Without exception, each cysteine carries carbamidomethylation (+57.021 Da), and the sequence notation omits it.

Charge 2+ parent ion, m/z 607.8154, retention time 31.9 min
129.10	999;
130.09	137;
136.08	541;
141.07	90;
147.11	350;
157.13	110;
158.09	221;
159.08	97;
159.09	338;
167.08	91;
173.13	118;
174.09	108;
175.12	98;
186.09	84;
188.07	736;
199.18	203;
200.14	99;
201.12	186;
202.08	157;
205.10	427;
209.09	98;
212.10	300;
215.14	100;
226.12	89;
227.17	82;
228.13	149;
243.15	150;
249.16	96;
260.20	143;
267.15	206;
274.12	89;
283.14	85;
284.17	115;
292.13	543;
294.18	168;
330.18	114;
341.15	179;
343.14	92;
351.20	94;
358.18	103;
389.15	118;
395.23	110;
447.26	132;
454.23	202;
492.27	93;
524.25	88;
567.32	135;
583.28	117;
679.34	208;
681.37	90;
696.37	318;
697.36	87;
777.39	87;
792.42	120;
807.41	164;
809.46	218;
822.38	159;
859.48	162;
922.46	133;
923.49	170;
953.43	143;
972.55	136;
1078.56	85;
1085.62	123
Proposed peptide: KNPENLLNSW (confidence 99%)
Mods: none
Formula: C54H83N15O17
Error: +5.8 ppm
Share of listed intensity explained: 29%
Backbone bonds with an ion: 6 of 9
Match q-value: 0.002
Measured neutral mass: 1213.616 Da
Termini: one end was not made by the enzyme
Order not fixed by the main ion series: K1-N2, P3-N5
Ion assignments: imm(W) = 159.09 | y1 = 205.10 | b2-NH3 = 226.12 | b2 = 243.15 | y2 = 292.13 | internal NPE = 341.15 | y3-NH3 = 389.15 | internal PENL = 454.23 | internal PENLL = 567.32 | b5 = 583.28 | b6-NH3 = 679.34 | b6 = 696.37 | b7-NH3 = 792.42 | b7 = 809.46 | b8 = 923.49

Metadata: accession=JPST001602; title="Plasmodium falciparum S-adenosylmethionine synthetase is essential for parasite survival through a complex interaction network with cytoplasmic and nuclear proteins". Recorded for this sample: organism: Plasmodium falciparum; strain: NF54; extract: streptavidin pull-down of biotinylated proteins; method: nanoLC-MS/MS Orbitrap Exploris 480 DDA positive mode. Protease: trypsin. How were the ions fragmented? By HCD.